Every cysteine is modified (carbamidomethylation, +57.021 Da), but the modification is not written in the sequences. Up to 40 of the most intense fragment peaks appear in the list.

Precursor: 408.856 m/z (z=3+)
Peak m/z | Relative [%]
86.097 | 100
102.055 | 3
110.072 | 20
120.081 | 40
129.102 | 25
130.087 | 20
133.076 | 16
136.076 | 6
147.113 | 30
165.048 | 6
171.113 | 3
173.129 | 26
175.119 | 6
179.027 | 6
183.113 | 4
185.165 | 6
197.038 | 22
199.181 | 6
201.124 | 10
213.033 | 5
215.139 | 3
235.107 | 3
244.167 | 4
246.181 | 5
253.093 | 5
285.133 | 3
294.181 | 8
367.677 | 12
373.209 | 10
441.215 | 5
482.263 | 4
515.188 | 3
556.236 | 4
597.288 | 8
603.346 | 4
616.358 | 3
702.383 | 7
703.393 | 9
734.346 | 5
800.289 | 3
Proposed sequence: LDDFHDSTFK, almost certain
Cleavages seen: 7 of 9
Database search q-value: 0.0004
Protein: Endoplasmic reticulum lectin 1 (CELE_Y105E8A.2, Q9NF22)
Residues: 268-277
Fragment ions: 86.10 is imm L/I | 120.08 is imm F | 147.11 is y1 | 129.10 is y1-H2O | 130.09 is y1-NH3 | 110.07 is imm H | 367.68 is y6++ | 201.12 is a2 | 294.18 is y2 | 597.29 is y5 | 441.22 is y7++ | 734.35 is y6 | 253.09 is internal-HD | 556.24 is y9++ | 482.26 is y4 | 285.13 is internal-FH | 515.19 is internal-DDFH

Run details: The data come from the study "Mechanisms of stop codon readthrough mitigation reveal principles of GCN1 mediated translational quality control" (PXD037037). Species in the dataset: Caenorhabditis elegans and Homo sapiens. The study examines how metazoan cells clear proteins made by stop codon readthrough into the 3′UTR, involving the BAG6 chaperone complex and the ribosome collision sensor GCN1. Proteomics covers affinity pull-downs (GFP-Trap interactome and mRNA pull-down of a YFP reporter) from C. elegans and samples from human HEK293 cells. The digest was prepared with trypsin. Data were collected with HCD fragmentation on Q Exactive HF.